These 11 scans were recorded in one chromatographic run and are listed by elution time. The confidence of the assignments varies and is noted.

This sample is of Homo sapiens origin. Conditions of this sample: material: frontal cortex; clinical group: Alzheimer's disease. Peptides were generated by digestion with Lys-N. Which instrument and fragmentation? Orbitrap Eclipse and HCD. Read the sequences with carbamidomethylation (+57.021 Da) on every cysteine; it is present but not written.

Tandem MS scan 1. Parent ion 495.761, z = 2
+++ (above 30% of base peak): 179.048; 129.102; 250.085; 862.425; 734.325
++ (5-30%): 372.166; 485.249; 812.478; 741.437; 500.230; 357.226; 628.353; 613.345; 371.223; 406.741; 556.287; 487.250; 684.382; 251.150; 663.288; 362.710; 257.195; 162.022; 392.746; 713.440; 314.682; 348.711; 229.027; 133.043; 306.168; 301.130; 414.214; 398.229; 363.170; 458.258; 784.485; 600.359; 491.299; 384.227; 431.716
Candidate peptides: {"KKAYHLAC": 0.99}
Share of listed intensity explained: 76%; Taxon: Homo sapiens; Order not fixed by the main ion series: none
Labelled peaks: immonium C(cam) (133.043); y1 (179.048); y2 (250.085); internal HL (251.150); b2 (257.195); internal YH (301.130); b5-NH3++ (306.168); b5++ (314.682); b6-NH3++ (362.710); y3 (363.170); b6++ (371.223); internal AYH (372.166); b7-NH3++ (398.229); b7++ (406.741); internal YHL (414.214); y7++ (431.716); internal AYHL (485.249); precursor-NH3++ (487.250); b4 (491.299); y4 (500.230); a5 (600.359); b5 (628.353); y5 (663.288); a6 (713.440); y6 (734.325); b6 (741.437); a7 (784.485); b7 (812.478); y7 (862.425)

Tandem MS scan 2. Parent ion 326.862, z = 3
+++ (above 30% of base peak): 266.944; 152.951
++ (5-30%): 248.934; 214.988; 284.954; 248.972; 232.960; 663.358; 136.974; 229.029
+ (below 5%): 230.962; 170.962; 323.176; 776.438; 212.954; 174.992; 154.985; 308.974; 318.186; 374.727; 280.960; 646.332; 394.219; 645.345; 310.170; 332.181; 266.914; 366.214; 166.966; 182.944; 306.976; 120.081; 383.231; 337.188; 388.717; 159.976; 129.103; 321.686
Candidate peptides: {"KHQPTAIIA": 0.90}
Share of listed intensity explained: 8%; Taxon: Homo sapiens; Order not fixed by the main ion series: K1-Q3, P4-A6, I8-A9
Labelled peaks: b6-H2O++ (323.176); b6++ (332.181); b3 (394.219); b6-H2O (645.345); b6-NH3 (646.332); b6 (663.358); b7 (776.438)

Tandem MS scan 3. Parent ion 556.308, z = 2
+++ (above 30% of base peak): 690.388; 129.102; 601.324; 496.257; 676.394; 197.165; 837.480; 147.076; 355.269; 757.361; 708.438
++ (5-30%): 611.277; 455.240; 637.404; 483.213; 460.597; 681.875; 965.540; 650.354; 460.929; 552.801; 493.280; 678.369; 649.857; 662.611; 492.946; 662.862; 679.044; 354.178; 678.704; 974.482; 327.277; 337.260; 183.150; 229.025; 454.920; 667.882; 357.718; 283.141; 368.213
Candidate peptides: {"KILPGGAAEQAG": 0.90}
Share of listed intensity explained: 23%; Taxon: Homo sapiens; Order not fixed by the main ion series: K1-L3, P4-A7, A11-G12
Labelled peaks: y2 (147.076); internal PGGA (283.141); a3 (327.277); b3-H2O (337.260); internal PGGAA (354.178); b3 (355.269); b7 (637.404); b8 (708.438); b9 (837.480); b10 (965.540)

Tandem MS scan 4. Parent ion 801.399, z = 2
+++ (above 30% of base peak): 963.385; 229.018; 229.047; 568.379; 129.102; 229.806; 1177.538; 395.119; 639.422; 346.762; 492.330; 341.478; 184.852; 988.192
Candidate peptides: {"KQVLVAPGNAGTACSE": 0.60}
Labelled peaks: y3 (395.119); b5 (568.379); b6 (639.422); y10 (963.385)

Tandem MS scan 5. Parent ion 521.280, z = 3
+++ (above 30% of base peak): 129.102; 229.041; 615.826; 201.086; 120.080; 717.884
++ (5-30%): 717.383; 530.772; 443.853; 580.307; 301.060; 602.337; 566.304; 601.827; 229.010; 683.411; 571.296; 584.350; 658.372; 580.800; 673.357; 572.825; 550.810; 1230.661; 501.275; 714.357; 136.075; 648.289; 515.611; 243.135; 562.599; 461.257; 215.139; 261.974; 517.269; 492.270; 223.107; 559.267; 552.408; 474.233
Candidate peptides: {"KLTGM(+15.99)ERDLVAIEA": 0.90}
Share of listed intensity explained: 30%; Taxon: Homo sapiens; Order not fixed by the main ion series: L2-D8, I12-A14
Labelled peaks: y2-H2O (201.086); b8++ (474.233); precursor-NH3+++ (515.611); b9++ (530.772); b10-H2O++ (571.296); b10++ (580.307); b11++ (615.826); y13++ (717.383); y13++ isotope (717.884); b11 (1230.661)

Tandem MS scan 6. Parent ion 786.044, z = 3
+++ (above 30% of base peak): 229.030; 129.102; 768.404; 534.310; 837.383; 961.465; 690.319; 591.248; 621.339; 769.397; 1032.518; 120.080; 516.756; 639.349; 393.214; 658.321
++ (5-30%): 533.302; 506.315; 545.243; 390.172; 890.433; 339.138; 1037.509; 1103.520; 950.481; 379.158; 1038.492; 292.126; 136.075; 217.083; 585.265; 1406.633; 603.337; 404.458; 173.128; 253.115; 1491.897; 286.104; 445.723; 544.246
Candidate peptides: {"KYTPSGQAGAAASESLFVSNHAY": 0.99}
Share of listed intensity explained: 41%; Taxon: Homo sapiens; Order not fixed by the main ion series: K1-T3, P4-G9, A12-E14, S19-N20, A22-Y23
Labelled peaks: immonium F (120.080); immonium Y (136.075); y2 (253.115); internal SNH (339.138); y3 (390.172); b3 (393.214); b9++ (445.723); b11++ (516.756); y5 (591.248); y6 (690.319); y7 (837.383); b9 (890.433); y8 (950.481); b10 (961.465); b11 (1032.518); y9 (1037.509); b15 (1406.633)

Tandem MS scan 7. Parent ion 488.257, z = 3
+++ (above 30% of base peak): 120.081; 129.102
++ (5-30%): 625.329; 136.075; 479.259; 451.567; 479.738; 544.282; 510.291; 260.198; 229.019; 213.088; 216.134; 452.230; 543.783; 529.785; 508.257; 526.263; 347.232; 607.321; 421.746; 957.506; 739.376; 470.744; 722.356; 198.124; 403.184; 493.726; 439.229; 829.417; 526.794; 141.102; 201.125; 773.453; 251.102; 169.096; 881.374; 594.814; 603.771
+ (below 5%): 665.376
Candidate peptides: {"KFYSVNVDYSKL": 0.99}
Share of listed intensity explained: 50%; Taxon: Homo sapiens; Order not fixed by the main ion series: K1-Y3, V7-D8, K11-L12
Labelled peaks: immonium F (120.081); immonium Y (136.075); internal SK-H2O (198.124); internal SK (216.134); internal YS (251.102); y2 (260.198); y3 (347.232); b3 (439.229); b4-H2O (508.257); y4 (510.291); b4 (526.263); b5-H2O (607.321); b5 (625.329); b6-NH3 (722.356); b6 (739.376)

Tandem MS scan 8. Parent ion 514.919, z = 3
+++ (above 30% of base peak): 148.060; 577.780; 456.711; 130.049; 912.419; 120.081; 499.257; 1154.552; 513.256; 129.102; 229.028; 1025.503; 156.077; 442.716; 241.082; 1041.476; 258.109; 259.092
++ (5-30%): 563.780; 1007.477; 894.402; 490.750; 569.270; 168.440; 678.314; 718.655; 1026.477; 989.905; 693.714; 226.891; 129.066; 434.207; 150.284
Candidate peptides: {"KDRYDSFIELQE": 0.90}
Share of listed intensity explained: 61%; Taxon: Homo sapiens; Order not fixed by the main ion series: K1-D5, S6-F7, L10-Q11
Labelled peaks: immonium F (120.081); y1-H2O (130.049); y1 (148.060); y2-H2O (258.109); y2-NH3 (259.092); b7++ (456.711); b8++ (513.256); b9-NH3++ (569.270); b9++ (577.780); b5 (678.314); b7-H2O (894.402); b7 (912.419); b8-H2O (1007.477); b8 (1025.503); b9 (1154.552)

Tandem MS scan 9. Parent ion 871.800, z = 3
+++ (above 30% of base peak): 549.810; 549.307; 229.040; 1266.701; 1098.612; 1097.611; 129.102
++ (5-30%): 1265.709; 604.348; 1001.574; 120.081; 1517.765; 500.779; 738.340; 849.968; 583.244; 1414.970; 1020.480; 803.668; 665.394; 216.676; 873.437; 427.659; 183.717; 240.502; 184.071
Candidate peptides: {"KSLPPAATGPGADGQPAPPWITVTRQ": 0.60}
Labelled peaks: y8++ (500.779); y9++ (549.307); y9++ isotope (549.810); y5 (604.348); b7 (665.394); y9 (1097.611); y9 isotope (1098.612); y11 (1265.709)

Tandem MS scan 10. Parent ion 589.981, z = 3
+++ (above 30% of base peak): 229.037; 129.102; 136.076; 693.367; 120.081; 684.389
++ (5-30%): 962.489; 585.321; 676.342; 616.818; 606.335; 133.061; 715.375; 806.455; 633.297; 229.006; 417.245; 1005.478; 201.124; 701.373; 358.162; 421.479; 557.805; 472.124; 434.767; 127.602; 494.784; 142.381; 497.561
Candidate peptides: {"KVEEVVYDLSIRGFN": 0.90}
Share of listed intensity explained: 46%; Taxon: Homo sapiens; Order not fixed by the main ion series: K1-V5, Y7-D8, I11-F14
Labelled peaks: immonium F (120.081); y1 (133.061); immonium Y (136.076); internal LS (201.124); internal VEE (358.162); b5 (585.321); y5 (606.335); y6-NH3 (676.342); b6 (684.389); y6 (693.367); y7 (806.455); b8 (962.489)

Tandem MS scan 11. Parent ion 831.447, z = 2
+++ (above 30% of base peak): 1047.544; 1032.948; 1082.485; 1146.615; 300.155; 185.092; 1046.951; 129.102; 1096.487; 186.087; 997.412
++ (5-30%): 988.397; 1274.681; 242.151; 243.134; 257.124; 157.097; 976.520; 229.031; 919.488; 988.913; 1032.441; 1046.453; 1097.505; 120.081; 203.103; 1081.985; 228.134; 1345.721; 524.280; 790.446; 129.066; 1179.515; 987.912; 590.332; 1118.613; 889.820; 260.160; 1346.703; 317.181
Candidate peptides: {"KGIYQSLEGAVQAGQL": 0.99}
Share of listed intensity explained: 40%; Taxon: Homo sapiens; Order not fixed by the main ion series: K1-Q5, S6-L7, Q15-L16
Labelled peaks: internal GAV (228.134); y2-H2O (242.151); y2-NH3 (243.134); internal QAG (257.124); y2 (260.160); y3-NH3 (300.155); y3 (317.181); b10++ (524.280); b5 (590.332); b7 (790.446); b8 (919.488); b9 (976.520); b10 (1047.544); a11 (1118.613); b11 (1146.615); b12 (1274.681); b13 (1345.721)